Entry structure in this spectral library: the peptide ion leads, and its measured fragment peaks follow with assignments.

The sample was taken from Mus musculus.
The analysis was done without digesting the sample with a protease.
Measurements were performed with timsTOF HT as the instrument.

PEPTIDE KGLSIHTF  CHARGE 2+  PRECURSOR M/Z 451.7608
> Masse 239.111, Int. 10
> Masse 267.133, Int. 47 [y2]
> Masse 281.195, Int. 6 [b3-H2O]
> Masse 282.181, Int. 8 [b3-NH3]
> Masse 305.202, Int. 6
> Masse 310.183, Int. 15 [b6-NH3²⁺]
> Masse 318.696, Int. 51 [b6²⁺]
> Masse 337.703, Int. 8
> Masse 338.181, Int. 12 [internal SIH]
> Masse 338.694, Int. 9
> Masse 340.186, Int. 6
> Masse 346.218, Int. 12
> Masse 346.709, Int. 12
> Masse 352.192, Int. 6
> Masse 353.226, Int. 6
> Masse 355.219, Int. 11
> Masse 369.218, Int. 63 [b7²⁺]
> Masse 369.711, Int. 8
> Masse 370.232, Int. 6
> Masse 378.226, Int. 24
> Masse 378.721, Int. 7
> Masse 386.183, Int. 60 [y3-H2O]
> Masse 386.243, Int. 6 [b4]
> Masse 404.195, Int. 50 [y3]
> Masse 423.274, Int. 7
> Masse 425.725, Int. 7
> Masse 425.733, Int. 6
> Masse 429.747, Int. 7
> Masse 434.241, Int. 26
> Masse 439.230, Int. 10 [internal SIHT]
> Masse 439.244, Int. 7
> Masse 442.754, Int. 44 [precursor-H2O²⁺]
> Masse 443.255, Int. 69
> Masse 444.249, Int. 7
> Masse 454.305, Int. 11
> Masse 463.267, Int. 11
> Masse 464.295, Int. 16
> Masse 471.329, Int. 30 [a5]
> Masse 480.295, Int. 40
> Masse 481.319, Int. 42 [b5-H2O]
> Masse 499.325, Int. 100 [b5]
> Masse 500.267, Int. 6
> Masse 508.292, Int. 53
> Masse 517.275, Int. 10 [y4]
> Masse 552.315, Int. 9
> Masse 552.326, Int. 7
> Masse 581.344, Int. 8
> Masse 586.303, Int. 25 [y5-H2O]
> Masse 591.333, Int. 13
> Masse 591.351, Int. 6
> Masse 591.363, Int. 10
> Masse 600.363, Int. 8
> Masse 604.312, Int. 30 [y5]
> Masse 608.388, Int. 35 [a6]
> Masse 609.336, Int. 35
> Masse 611.342, Int. 11
> Masse 618.374, Int. 19 [b6-H2O]
> Masse 619.355, Int. 11 [b6-NH3]
> Masse 636.385, Int. 79 [b6]
> Masse 699.379, Int. 19 [y6-H2O]
> Masse 717.396, Int. 18 [y6]
> Masse 756.407, Int. 74 [y7-H2O]
> Masse 774.392, Int. 6
> Masse 774.416, Int. 83 [y7]
Confidence in the match: firm

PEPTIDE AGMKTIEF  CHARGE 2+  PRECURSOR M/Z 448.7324
> Masse 231.112, Int. 20
> Masse 260.142, Int. 10
> Masse 277.119, Int. 58 [y2-H2O]
> Masse 287.673, Int. 11
> Masse 300.147, Int. 11
> Masse 307.213, Int. 9
> Masse 317.160, Int. 12
> Masse 326.190, Int. 14
> Masse 344.579, Int. 14
> Masse 347.125, Int. 12
> Masse 385.204, Int. 15
> Masse 388.199, Int. 21 [b4]
> Masse 388.209, Int. 17
> Masse 402.648, Int. 13
> Masse 418.220, Int. 19
> Masse 426.213, Int. 13
> Masse 427.213, Int. 14
> Masse 436.254, Int. 18
> Masse 445.226, Int. 12
> Masse 446.214, Int. 12
> Masse 453.230, Int. 50
> Masse 454.219, Int. 15
> Masse 454.269, Int. 11
> Masse 456.254, Int. 11
> Masse 456.264, Int. 10
> Masse 461.255, Int. 10 [a5]
> Masse 471.247, Int. 29
> Masse 472.271, Int. 11
> Masse 473.242, Int. 12
> Masse 489.249, Int. 92 [b5]
> Masse 489.311, Int. 14
> Masse 490.291, Int. 9
> Masse 496.266, Int. 10
> Masse 503.302, Int. 16
> Masse 513.292, Int. 20
> Masse 515.294, Int. 15
> Masse 517.248, Int. 17
> Masse 530.310, Int. 10
> Masse 531.305, Int. 18
> Masse 566.302, Int. 10
> Masse 574.336, Int. 48 [a6]
> Masse 582.274, Int. 15
> Masse 584.321, Int. 68 [b6-H2O]
> Masse 600.329, Int. 9
> Masse 602.337, Int. 100 [b6]
> Masse 603.363, Int. 11
> Masse 604.324, Int. 10
> Masse 604.355, Int. 10
> Masse 615.366, Int. 10
> Masse 618.292, Int. 22
> Masse 633.348, Int. 10
> Masse 637.348, Int. 18
> Masse 637.360, Int. 22 [y5]
> Masse 660.331, Int. 14
> Masse 660.341, Int. 10
> Masse 670.327, Int. 12
> Masse 687.348, Int. 13
> Masse 704.386, Int. 10
> Masse 713.366, Int. 22 [b7-H2O]
> Masse 731.375, Int. 40 [b7]
> Masse 731.391, Int. 9
> Masse 768.398, Int. 14 [y6]
> Masse 825.404, Int. 13
> Masse 825.419, Int. 20 [y7]
Confidence in the match: firm